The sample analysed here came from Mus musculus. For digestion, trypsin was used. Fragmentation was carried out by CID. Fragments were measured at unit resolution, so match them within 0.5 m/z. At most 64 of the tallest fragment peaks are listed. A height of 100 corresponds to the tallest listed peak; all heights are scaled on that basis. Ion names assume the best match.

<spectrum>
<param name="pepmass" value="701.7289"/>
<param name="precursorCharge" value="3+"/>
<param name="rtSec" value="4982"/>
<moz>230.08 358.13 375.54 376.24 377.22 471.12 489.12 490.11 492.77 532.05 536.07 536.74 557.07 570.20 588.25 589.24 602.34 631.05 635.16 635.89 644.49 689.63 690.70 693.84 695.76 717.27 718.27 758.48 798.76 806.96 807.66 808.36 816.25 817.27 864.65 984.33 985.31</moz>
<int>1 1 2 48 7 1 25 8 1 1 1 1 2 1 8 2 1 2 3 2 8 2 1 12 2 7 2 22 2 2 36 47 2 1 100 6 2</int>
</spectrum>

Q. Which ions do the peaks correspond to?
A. y1 376.24 | y2 489.12 | y3 588.25 | y4 717.27 | y5 816.25 | b3 557.07 | b8 984.33 | b11++ 644.49 | b12++ 693.84 | b13++ 758.48 | b14++ 808.36 | b15++ 864.65 | b11-H2O++ 635.16 | b14-H2O++ 798.76 | y1 iso1 377.22 | y2 iso1 490.11 | y3 iso1 589.24 | y4 iso1 718.27 | y5 iso1 817.27 | b8 iso1 985.31

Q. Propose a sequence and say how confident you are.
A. (tmt)-QAQSPSGVSSEVEVLK(tmt) (confidence 99%)